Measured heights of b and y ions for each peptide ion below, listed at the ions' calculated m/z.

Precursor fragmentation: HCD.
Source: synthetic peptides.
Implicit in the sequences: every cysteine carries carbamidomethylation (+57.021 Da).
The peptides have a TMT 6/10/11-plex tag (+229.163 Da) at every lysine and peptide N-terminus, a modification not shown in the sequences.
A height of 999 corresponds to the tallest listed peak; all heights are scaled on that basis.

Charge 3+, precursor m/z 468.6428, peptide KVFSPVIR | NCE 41
(175.119,999) y1
(288.203,90) y2
(294.218,270) b1²⁺
(343.752,260) b2²⁺
(387.271,30) y3
(417.286,490) b3²⁺
(460.802,969) b4²⁺
(484.324,200) y4
(509.328,100) b5²⁺
(558.863,120) b6²⁺
(571.356,160) y5
(587.428,90) b1
(686.497,30) b2
(718.425,190) y6
(817.493,160) y7
(833.565,40) b3
(920.597,60) b4

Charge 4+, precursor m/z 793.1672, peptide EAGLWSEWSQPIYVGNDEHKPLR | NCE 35
(175.119,160) y1
(248.176,250) y4³⁺
(359.213,70) b1
(385.256,130) y3
(430.250,50) b2
(440.290,30) y5²⁺
(487.271,160) b3
(504.811,140) y6²⁺
(589.663,40) y13³⁺
(600.355,500) b4
(619.346,40) y8²⁺
(632.349,30) y14³⁺
(647.857,210) y9²⁺
(697.391,190) y10²⁺
(778.923,490) y11²⁺
(786.435,310) b5
(835.465,180) y12²⁺
(873.467,210) b6
(879.573,70) y5
(883.991,999) y13²⁺
(991.536,120) y15²⁺
(1002.509,759) b7
(1008.615,70) y6
(1084.576,60) y16²⁺
(1188.589,70) b8
(1275.621,60) b9
(1294.707,140) y9
(1393.775,60) y10

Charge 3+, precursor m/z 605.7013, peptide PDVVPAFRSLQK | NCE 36
(376.276,434) y1
(442.250,782) b2
(504.334,391) y2
(541.318,434) b3
(556.327,174) b8²⁺
(588.359,391) y8²⁺
(617.418,217) y3
(637.893,217) y9²⁺
(640.387,739) b4
(687.427,999) y10²⁺
(704.450,434) y4
(720.414,87) b11²⁺
(737.440,43) b5
(744.940,130) y11²⁺
(808.477,348) b6
(955.545,87) b7
(1175.710,348) y8
(1274.778,43) y9

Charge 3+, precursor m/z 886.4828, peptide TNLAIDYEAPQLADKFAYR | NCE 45
(175.119,320) y1
(331.218,270) b1
(338.182,70) y2
(409.219,70) y3
(445.261,779) b2
(457.276,120) y5²⁺
(550.309,10) y7²⁺
(556.288,90) y4
(558.345,829) b3
(629.382,999) b4
(719.406,60) y10²⁺
(742.466,190) b5
(857.493,969) b6
(913.546,320) y5
(1020.556,100) b7
(1028.573,50) y6
(1099.610,80) y7
(1149.599,110) b8
(1212.694,60) y8
(1220.636,40) b9
(1340.752,20) y9
(1437.805,110) y10
(1508.842,30) y11
(1637.885,10) y12

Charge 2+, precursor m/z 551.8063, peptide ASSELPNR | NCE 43
(175.119,420) y1
(289.162,20) y2
(301.207,160) b1
(386.215,200) y3
(388.239,100) b2
(475.271,160) b3
(499.299,310) y4
(604.314,999) b4
(628.341,30) y5
(715.373,40) y6
(717.398,310) b5
(802.405,110) y7
(814.451,10) b6

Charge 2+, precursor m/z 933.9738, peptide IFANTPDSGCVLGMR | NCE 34
(175.119,270) y1
(306.159,20) y2
(343.254,999) b1
(363.181,100) y3
(476.265,90) y4
(490.323,549) b2
(561.360,340) b3
(575.333,50) y5
(675.403,410) b4
(776.450,440) b5
(792.385,60) y7
(879.418,929) y8
(988.530,320) b7
(994.444,40) y9
(1091.497,430) y10
(1132.584,40) b9
(1192.545,120) y11
(1292.614,80) b10
(1306.588,200) y12
(1377.625,210) y13
(1391.683,50) b11
(1504.767,30) b12
(1524.693,270) y14
(1692.829,20) b14

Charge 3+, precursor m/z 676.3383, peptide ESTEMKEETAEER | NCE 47
(175.119,999) y1
(304.162,789) y2
(359.213,350) b1
(433.204,60) y3
(446.245,190) b2
(504.241,110) y4
(547.292,160) b3
(582.820,160) b6²⁺
(605.289,240) y5
(610.820,20) y8²⁺
(647.342,170) b7²⁺
(676.335,539) b4
(711.863,160) b8²⁺
(734.332,150) y6
(740.861,40) y10²⁺
(762.387,80) b9²⁺
(791.385,20) y11²⁺
(797.905,20) b10²⁺
(807.376,190) b5
(834.901,40) y12²⁺
(862.427,20) b11²⁺
(863.374,110) y7
(926.948,20) b12²⁺
(1220.632,20) y8
(1351.672,20) y9

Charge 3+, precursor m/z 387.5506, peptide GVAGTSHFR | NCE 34
(175.119,509) y1
(230.127,519) y3²⁺
(273.643,290) y4²⁺
(287.192,210) b1
(322.187,619) y2
(324.167,90) y5²⁺
(352.677,50) y6²⁺
(386.260,999) b2
(457.297,509) b3
(459.246,559) y3
(514.319,679) b4
(546.278,629) y4
(615.366,170) b5
(647.326,100) y5
(702.398,90) b6
(704.347,180) y6
(775.385,70) y7

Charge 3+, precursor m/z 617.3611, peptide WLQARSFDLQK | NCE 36
(252.671,38) y2²⁺
(309.213,38) y3²⁺
(376.276,999) y1
(416.250,490) b1
(442.769,339) b5²⁺
(486.285,75) b6²⁺
(504.334,659) y2
(529.334,396) b2
(559.819,75) b7²⁺
(561.827,38) y7²⁺
(597.346,94) y8²⁺
(657.392,396) b3
(661.375,132) y9²⁺
(673.875,75) b9²⁺
(717.917,358) y10²⁺
(728.429,189) b4
(732.445,283) y4
(737.904,151) b10²⁺
(879.514,113) y5
(966.546,207) y6
(1233.658,94) b8
(1346.742,19) b9

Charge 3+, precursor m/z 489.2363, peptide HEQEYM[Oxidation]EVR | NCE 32
(175.119,260) y1
(184.118,120) b1²⁺
(248.639,220) b2²⁺
(274.187,579) y2
(275.636,30) y4²⁺
(312.669,999) b3²⁺
(357.168,100) y5²⁺
(367.229,819) b1
(377.190,899) b4²⁺
(403.230,350) y3
(458.722,190) b5²⁺
(496.272,649) b2
(532.239,110) b6²⁺
(550.265,470) y4
(596.761,30) b7²⁺
(624.330,280) b3
(713.329,450) y5
(753.373,420) b4
(842.371,230) y6
(916.436,50) b5
(970.430,40) y7
(1099.472,10) y8

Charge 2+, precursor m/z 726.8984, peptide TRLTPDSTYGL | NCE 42
(132.102,150) y1
(189.123,180) y2
(331.218,40) b1
(352.187,40) y3
(399.755,20) b5²⁺
(457.269,999) b6²⁺
(487.319,80) b2
(500.785,210) b7²⁺
(551.309,160) b8²⁺
(600.403,20) b3
(632.840,30) b9²⁺
(661.351,30) b10²⁺
(701.451,40) b4
(752.346,10) y7
(913.530,250) b6
(1000.562,60) b7
(1101.610,50) b8

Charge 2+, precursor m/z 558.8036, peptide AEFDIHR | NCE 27
(175.119,599) y1
(425.262,999) y3
(692.345,999) b4
(942.488,200) b6

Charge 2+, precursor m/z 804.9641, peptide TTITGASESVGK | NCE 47
(331.218,789) b1
(376.276,270) y1
(432.266,999) b2
(433.297,519) y2
(532.366,140) y3
(545.350,270) b3
(619.398,170) y4
(646.397,170) b4
(703.419,210) b5
(748.440,40) y5
(774.456,100) b6
(835.472,60) y6
(861.488,70) b7
(906.509,20) y7
(963.531,60) y8
(990.531,60) b8
(1064.578,40) y9
(1077.562,40) b9

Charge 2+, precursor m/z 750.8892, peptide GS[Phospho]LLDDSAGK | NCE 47
(287.192,999) b1
(376.276,430) y1
(433.297,589) y2
(454.190,70) b2
(504.334,240) y3
(567.274,10) b3
(591.366,539) y4
(706.393,220) y5
(821.420,100) y6
(934.504,50) y7
(1047.588,20) y8